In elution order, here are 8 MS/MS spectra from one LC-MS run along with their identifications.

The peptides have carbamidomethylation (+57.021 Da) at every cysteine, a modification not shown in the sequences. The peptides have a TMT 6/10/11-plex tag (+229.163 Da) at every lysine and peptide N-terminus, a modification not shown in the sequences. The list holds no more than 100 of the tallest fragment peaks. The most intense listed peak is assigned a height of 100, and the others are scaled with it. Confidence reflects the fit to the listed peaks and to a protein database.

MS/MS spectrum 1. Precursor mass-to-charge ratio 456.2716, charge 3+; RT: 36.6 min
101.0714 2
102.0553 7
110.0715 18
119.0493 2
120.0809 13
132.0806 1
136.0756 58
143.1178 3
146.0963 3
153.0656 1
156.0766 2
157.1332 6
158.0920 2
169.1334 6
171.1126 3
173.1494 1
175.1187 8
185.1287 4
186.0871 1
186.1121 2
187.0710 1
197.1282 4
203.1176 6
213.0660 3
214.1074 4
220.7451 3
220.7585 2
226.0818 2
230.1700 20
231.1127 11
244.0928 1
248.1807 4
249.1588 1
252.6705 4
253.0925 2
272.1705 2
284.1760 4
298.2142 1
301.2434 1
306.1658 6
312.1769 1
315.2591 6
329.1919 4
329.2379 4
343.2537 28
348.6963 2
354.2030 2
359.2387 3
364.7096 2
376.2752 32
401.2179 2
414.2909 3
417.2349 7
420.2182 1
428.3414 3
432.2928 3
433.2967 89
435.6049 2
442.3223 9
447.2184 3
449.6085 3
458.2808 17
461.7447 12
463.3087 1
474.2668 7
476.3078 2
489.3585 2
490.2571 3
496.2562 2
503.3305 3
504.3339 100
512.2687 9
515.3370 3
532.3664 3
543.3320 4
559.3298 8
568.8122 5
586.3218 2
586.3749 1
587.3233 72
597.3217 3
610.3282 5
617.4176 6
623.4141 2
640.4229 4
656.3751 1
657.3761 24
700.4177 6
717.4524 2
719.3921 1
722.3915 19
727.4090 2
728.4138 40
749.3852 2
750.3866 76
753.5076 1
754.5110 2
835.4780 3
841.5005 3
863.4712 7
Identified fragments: 504.3339 -> y3; 433.2967 -> y2; 750.3866 -> b4; 587.3233 -> b3; 136.0756 -> Y immonium; 376.2752 -> y1; 343.2537 -> b1; 230.1700 -> intact tag; 722.3915 -> a4; 458.2808 -> b2; 559.3298 -> a3; 863.4712 -> b5; 102.0553 -> E immonium; 315.2591 -> a1; 617.4176 -> y4; 157.1332 -> internal IA-CO; 185.1287 -> internal IA; 252.6705 -> y3 2+; 835.4780 -> a5
Best match: IDEYIAGK [0.99]
Likely co-fragmented peptide: LVPTLHDALR [z=3] - 175.1187 -> y1; 359.2387 -> y3; 442.3223 -> b2; 474.2668 -> y4; 640.4229 -> b4; 753.5076 -> b5

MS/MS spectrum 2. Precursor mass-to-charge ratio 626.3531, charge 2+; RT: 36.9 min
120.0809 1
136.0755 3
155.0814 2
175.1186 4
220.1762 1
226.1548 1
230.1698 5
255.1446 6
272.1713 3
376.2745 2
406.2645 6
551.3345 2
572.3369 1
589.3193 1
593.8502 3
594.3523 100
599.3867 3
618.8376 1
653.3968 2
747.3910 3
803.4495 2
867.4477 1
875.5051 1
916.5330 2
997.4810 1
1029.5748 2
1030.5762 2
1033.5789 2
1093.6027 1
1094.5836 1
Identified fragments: 594.3523 -> prec-CH4SO 2+; 255.1446 -> y2-NH3; 230.1698 -> intact tag; 175.1186 -> y1; 272.1713 -> y2; 599.3867 -> y5; 916.5330 -> b6-CH4SO; 803.4495 -> b5-CH4SO; 589.3193 -> b3-CH4SO; 120.0809 -> F immonium; 867.4477 -> b5; 875.5051 -> y7
Best match: M(+15.99)FETIIPR [0.90]

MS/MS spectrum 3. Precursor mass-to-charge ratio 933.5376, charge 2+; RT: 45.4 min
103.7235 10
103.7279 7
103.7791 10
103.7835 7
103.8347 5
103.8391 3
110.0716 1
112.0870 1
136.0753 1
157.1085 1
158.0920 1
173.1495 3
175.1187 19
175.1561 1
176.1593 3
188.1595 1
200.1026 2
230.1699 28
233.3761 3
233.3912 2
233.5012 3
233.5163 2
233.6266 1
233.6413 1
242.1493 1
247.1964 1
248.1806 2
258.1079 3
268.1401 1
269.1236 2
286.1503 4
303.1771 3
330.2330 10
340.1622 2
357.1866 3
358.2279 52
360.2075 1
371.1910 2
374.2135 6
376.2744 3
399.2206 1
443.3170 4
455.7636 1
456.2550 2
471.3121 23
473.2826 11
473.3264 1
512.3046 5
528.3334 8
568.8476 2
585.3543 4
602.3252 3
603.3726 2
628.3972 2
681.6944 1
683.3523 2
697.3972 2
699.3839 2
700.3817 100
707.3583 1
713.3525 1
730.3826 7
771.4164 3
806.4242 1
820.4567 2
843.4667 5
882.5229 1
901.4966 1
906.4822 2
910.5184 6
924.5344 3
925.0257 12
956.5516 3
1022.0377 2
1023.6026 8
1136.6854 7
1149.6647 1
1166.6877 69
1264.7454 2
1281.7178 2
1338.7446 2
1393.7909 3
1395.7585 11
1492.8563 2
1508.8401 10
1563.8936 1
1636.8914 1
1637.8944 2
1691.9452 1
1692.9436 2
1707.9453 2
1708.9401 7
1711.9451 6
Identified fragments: 700.3817 -> b5; 1166.6877 -> y10; 358.2279 -> b1; 230.1699 -> intact tag; 471.3121 -> b2; 175.1187 -> y1; 925.0257 -> prec-NH3 2+; 1395.7585 -> y13; 473.2826 -> y4; 330.2330 -> a1; 1508.8401 -> y14; 1023.6026 -> b8; 528.3334 -> b3; 1136.6854 -> b9; 730.3826 -> y6; 910.5184 -> b7; 374.2135 -> y3; 843.4667 -> y7; 443.3170 -> a2; 585.3543 -> b4; 286.1503 -> y2-NH3; 357.1866 -> y3-NH3; 258.1079 -> internal QE; 602.3252 -> y5; 956.5516 -> y8; 303.1771 -> y2; 1393.7909 -> b11; 924.5344 -> prec-H2O 2+; 1338.7446 -> y12; 1264.7454 -> b10; 200.1026 -> internal AQ; 371.1910 -> internal IQE; 683.3523 -> b5-NH3; 1692.9436 -> b14 M+1; 1281.7178 -> y11; 1492.8563 -> b12; 456.2550 -> y4-NH3; 158.0920 -> y1-NH3; 1149.6647 -> y10-NH3; 157.1085 -> y1-H2O; 242.1493 -> internal IQ; 713.3525 -> y6-NH3; 1691.9452 -> b14; 1563.8936 -> b13; 112.0870 -> R-NH3 immonium; 882.5229 -> a7
Best match: QLGGDPLLIQEVAQR [0.99]

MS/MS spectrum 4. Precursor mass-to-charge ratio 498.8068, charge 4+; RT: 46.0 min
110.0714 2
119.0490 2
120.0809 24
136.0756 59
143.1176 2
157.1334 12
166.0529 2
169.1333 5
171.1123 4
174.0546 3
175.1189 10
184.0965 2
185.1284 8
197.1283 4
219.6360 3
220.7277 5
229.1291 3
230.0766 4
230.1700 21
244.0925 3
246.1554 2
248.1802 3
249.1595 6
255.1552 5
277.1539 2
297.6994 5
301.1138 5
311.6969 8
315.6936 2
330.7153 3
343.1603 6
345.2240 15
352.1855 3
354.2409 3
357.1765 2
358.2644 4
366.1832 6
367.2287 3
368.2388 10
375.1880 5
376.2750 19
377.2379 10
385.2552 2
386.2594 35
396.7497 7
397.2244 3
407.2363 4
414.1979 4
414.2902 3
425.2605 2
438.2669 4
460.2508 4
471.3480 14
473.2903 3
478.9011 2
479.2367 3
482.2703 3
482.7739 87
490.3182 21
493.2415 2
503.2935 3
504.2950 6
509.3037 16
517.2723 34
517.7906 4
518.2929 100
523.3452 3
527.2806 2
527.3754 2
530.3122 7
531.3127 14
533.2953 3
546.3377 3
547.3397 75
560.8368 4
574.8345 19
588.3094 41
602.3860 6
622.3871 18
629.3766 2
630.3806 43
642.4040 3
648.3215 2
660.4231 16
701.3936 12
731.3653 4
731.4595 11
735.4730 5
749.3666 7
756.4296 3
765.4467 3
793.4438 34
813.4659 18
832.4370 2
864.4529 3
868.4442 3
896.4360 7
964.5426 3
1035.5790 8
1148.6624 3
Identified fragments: 518.2929 -> b9 2+; 482.7739 -> b8 2+; 547.3397 -> y3; 490.3182 -> y2; 230.1700 -> intact tag; 376.2750 -> y1; 574.8345 -> b10 2+; 622.3871 -> b4; 660.4231 -> y4; 509.3037 -> b3; 157.1334 -> internal AI-CO; 731.4595 -> y5; 368.2388 -> b5 2+; 311.6969 -> b4 2+; 185.1284 -> internal AI; 1035.5790 -> b9; 530.3122 -> y3-NH3; 396.7497 -> b6 2+; 343.1603 -> internal LGGD; 255.1552 -> b3 2+; 735.4730 -> b5; 301.1138 -> internal GGDA; 171.1123 -> internal LG; 438.2669 -> b2; 230.0766 -> internal GGD; 358.2644 -> y1-H2O; 330.7153 -> y4 2+; 964.5426 -> b8; 219.6360 -> b2 2+; 244.0925 -> internal GDA; 1148.6624 -> b10; 367.2287 -> b1; 473.2903 -> y2-NH3; 357.1765 -> internal GDAL; 143.1176 -> internal LG-CO; 110.0714 -> H immonium; 629.3766 -> y11 2+; 425.2605 -> b7 2+
Best match: HAAILGGDALLALGNK [0.99]

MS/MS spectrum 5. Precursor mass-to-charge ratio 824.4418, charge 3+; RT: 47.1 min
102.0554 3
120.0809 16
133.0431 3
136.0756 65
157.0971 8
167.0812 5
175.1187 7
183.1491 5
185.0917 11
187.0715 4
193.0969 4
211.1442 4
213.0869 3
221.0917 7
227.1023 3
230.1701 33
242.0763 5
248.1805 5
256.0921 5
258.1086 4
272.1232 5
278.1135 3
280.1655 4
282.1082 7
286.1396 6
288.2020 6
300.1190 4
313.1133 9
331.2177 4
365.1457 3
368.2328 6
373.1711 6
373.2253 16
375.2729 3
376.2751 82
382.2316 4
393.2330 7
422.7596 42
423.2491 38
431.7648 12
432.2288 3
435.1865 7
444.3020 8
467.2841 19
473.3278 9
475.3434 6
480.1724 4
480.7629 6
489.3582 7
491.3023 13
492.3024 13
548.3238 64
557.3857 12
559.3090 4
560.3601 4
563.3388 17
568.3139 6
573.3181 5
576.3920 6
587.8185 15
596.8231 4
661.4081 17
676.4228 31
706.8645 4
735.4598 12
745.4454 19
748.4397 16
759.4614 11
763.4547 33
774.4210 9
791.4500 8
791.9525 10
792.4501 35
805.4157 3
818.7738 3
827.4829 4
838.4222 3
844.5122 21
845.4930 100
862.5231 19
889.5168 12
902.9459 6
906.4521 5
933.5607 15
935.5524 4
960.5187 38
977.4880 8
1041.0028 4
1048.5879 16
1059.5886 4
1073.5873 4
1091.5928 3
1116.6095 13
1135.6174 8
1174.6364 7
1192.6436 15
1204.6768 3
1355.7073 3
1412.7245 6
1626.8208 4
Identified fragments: 845.4930 -> y6; 376.2751 -> y1; 136.0756 -> Y immonium; 548.3238 -> y3; 423.2491 -> y6 2+; 960.5187 -> y7; 763.4547 -> b5; 230.1701 -> intact tag; 676.4228 -> b4; 844.5122 -> b6-H2O; 745.4454 -> b5-H2O; 862.5231 -> b6; 661.4081 -> y4; 563.3388 -> b3; 748.4397 -> y5; 1048.5879 -> b8; 933.5607 -> b7; 1192.6436 -> b10; 492.3024 -> b2; 1116.6095 -> y9; 491.3023 -> y2; 735.4598 -> a5; 185.0917 -> internal PS; 1135.6174 -> b9; 157.0971 -> internal GV; 282.1082 -> internal DPS-H2O; 435.1865 -> internal YGVD; 1174.6364 -> b10-H2O; 221.0917 -> internal GY; 393.2330 -> b1; 286.1396 -> internal VAD; 1412.7245 -> b12; 480.7629 -> y7 2+; 373.1711 -> internal SVAD; 167.0812 -> internal PS-H2O; 272.1232 -> internal GVD; 1059.5886 -> y8; 1626.8208 -> b14; 300.1190 -> internal DPS; 827.4829 -> y6-H2O; 193.0969 -> internal GY-CO; 187.0715 -> internal AD; 278.1135 -> internal GYG; 365.1457 -> internal SGYG; 213.0869 -> internal DP; 1355.7073 -> b11
Best match: YVALSVADSGYGVDPSLGDK [0.99]

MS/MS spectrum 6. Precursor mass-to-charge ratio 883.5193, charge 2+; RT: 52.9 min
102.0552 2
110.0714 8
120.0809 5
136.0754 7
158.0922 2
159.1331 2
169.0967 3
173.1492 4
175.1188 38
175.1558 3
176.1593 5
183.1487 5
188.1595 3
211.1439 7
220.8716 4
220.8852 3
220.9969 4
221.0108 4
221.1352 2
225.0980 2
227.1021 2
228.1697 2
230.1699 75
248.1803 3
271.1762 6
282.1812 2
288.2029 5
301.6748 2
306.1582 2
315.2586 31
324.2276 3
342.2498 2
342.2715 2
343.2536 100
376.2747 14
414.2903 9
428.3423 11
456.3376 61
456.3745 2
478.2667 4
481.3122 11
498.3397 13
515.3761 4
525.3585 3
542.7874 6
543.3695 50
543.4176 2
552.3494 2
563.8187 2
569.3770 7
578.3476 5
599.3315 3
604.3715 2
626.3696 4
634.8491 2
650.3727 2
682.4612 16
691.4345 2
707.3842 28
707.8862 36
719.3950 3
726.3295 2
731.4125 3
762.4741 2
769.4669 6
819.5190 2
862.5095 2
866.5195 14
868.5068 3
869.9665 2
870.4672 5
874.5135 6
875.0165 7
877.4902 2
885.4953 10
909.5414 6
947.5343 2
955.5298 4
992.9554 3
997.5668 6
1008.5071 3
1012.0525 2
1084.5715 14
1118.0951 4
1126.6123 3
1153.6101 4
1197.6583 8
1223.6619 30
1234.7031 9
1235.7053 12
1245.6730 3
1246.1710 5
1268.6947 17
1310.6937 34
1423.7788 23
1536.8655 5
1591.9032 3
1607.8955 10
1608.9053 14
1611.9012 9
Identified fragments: 343.2536 -> b1; 230.1699 -> intact tag; 456.3376 -> b2; 543.3695 -> b3; 175.1188 -> y1; 1310.6937 -> y12; 315.2586 -> a1; 1223.6619 -> y11; 1423.7788 -> y13; 1268.6947 -> b10; 682.4612 -> y6; 1084.5715 -> b8; 498.3397 -> y4; 428.3423 -> a2; 481.3122 -> y4-NH3; 1197.6583 -> b9; 569.3770 -> y5; 875.0165 -> prec-H2O 2+ M+1; 211.1439 -> internal PI; 271.1762 -> y2-NH3; 997.5668 -> y9; 874.5135 -> prec-H2O 2+; 769.4669 -> b5; 183.1487 -> internal PI-CO; 288.2029 -> y2; 515.3761 -> a3; 955.5298 -> b7; 324.2276 -> internal PIL; 525.3585 -> b3-H2O; 1591.9032 -> b13; 169.0967 -> internal AP; 1126.6123 -> y10; 552.3494 -> y5-NH3; 102.0552 -> E immonium; 158.0922 -> y1-NH3; 282.1812 -> internal LAP; 227.1021 -> internal PE
Best match: LISPEDAELAPILR [0.99]

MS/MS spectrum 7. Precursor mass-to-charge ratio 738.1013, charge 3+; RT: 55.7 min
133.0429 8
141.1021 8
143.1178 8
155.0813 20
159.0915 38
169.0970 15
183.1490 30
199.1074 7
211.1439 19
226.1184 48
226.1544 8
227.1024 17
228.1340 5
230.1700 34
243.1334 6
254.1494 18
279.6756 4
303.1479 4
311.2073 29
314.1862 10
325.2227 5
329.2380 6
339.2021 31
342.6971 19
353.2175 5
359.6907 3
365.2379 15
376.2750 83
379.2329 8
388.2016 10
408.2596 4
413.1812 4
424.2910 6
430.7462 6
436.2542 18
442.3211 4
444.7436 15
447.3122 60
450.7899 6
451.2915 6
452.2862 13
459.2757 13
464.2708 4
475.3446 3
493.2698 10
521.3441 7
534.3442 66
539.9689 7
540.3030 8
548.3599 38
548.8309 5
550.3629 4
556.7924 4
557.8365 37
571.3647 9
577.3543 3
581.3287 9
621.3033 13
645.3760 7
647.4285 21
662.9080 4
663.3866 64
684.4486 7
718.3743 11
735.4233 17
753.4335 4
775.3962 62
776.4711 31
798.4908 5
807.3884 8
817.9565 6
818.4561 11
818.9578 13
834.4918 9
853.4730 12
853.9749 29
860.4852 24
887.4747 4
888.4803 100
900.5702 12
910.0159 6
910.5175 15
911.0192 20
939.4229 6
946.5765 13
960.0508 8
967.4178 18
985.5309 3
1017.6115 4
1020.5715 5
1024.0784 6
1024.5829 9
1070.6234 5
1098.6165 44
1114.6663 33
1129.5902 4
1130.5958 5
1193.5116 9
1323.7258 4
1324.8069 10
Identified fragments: 888.4803 -> b7; 376.2750 -> y1; 534.3442 -> y3; 663.3866 -> y4; 775.3962 -> b6; 447.3122 -> y2; 226.1184 -> internal PAG; 1098.6165 -> b9; 557.8365 -> y9 2+; 230.1700 -> intact tag; 1114.6663 -> y9; 776.4711 -> y5; 339.2021 -> internal LPAG; 183.1490 -> internal IP-CO; 860.4852 -> a7; 211.1439 -> internal IP; 436.2542 -> internal PLPAG; 169.0970 -> internal PA; 946.5765 -> y7; 452.2862 -> internal PAGLL; 459.2757 -> b3; 718.3743 -> b5; 1324.8069 -> y11; 581.3287 -> internal PAGLLE; 379.2329 -> internal PLPA; 133.0429 -> C(cam) immonium; 141.1021 -> internal PA-CO; 645.3760 -> y4-H2O; 243.1334 -> internal LE; 1070.6234 -> a9; 228.1340 -> internal GAV; 548.8309 -> y9-H2O 2+; 662.9080 -> y11 2+; 1017.6115 -> y8; 1323.7258 -> b12; 985.5309 -> b8
Best match: TGAVCGIPLPAGLLESAK [0.99]

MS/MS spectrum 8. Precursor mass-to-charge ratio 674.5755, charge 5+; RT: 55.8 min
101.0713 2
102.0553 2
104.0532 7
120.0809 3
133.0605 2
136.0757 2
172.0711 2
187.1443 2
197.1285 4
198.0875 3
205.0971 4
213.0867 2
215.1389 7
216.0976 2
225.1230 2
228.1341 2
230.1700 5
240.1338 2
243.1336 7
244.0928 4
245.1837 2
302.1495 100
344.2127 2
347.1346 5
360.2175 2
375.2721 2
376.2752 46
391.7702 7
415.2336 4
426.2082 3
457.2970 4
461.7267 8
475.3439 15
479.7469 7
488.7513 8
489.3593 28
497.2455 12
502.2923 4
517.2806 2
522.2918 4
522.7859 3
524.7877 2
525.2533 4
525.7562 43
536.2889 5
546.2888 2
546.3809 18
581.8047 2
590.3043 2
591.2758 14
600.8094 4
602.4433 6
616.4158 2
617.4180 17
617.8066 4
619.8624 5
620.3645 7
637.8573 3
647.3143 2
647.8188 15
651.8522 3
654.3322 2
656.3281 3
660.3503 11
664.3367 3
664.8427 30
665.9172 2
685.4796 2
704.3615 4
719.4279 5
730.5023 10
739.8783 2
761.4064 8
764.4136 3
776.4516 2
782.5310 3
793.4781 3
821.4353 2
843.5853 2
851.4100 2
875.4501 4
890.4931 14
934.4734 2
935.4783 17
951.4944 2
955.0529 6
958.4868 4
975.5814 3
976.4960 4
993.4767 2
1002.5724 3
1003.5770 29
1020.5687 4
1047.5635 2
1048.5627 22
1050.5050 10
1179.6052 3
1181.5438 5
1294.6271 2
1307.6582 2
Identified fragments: 376.2752 -> y1; 489.3593 -> y2; 730.5023 -> y4; 761.4064 -> b5; 104.0532 -> M immonium; 602.4433 -> y3; 955.0529 -> y15 2+; 230.1700 -> intact tag; 976.4960 -> b7; 875.4501 -> b6; 958.4868 -> b7-H2O; 102.0553 -> E immonium; 101.0713 -> Q immonium; 245.1837 -> y2 2+; 517.2806 -> b3
Best match: AESMLNTIEIEPDTAARPELIDQLIK [0.90]

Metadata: Sample species: Oceanidesulfovibrio marinus. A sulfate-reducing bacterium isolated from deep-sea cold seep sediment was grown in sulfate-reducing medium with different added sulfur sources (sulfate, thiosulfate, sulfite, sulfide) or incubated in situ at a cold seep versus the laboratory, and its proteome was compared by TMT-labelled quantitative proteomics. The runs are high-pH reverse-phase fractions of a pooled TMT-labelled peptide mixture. Conditions of this sample: run type: fraction series; strain: CS1; material: cells. The proteins were cleaved with trypsin. Acquisition: HCD on Q Exactive Plus.